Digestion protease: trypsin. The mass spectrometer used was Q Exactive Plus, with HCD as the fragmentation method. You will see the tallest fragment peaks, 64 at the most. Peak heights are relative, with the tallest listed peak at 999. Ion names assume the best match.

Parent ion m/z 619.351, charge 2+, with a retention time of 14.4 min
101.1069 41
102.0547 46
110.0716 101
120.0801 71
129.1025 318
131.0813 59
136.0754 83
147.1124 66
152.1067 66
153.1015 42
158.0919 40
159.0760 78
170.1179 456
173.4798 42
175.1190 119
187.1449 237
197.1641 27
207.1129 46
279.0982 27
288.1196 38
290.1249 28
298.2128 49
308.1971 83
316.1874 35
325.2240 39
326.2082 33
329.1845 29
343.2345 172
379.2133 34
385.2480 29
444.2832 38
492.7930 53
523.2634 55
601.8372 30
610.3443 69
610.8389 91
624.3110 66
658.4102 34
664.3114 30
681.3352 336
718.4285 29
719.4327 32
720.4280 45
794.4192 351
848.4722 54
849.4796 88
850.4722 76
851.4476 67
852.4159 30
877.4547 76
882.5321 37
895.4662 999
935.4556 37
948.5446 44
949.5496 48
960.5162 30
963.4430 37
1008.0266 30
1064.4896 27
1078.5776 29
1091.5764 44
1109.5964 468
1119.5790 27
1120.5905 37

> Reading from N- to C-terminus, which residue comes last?
Arginine (R)

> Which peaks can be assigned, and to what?
- 101.1069: a1
- 120.0801: imm F
- 131.0813: internal-GT-CO
- 158.0919: y1-NH3
- 159.0760: internal-GT
- 175.1190: y1
- 316.1874: internal-K[+86.0368]T
- 325.2240: b2-H2O
- 326.2082: b2-NH3
- 329.1845: internal-LGTG
- 343.2345: b2
- 379.2133: y3
- 444.2832: b3
- 523.2634: y5
- 610.3443: parent-H2O^2
- 610.8389: parent-NH3^2
- 624.3110: y6
- 664.3114: y7-NH3
- 681.3352: y7
- 794.4192: y8
- 877.4547: y9-H2O
- 895.4662: y9
- 1109.5964: y10

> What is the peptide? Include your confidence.
KK[+86.0368]TLGTGSFGR
Confidence in the match: 90%
Other contenders: none in contention

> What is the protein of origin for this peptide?
cAMP-dependent protein kinase catalytic subunit beta (Prkacb, P68181), residues 47 to 57.

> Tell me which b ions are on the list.
b2 and b3.

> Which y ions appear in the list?
y1, y3, y5, y6, y7, y8, y9 and y10.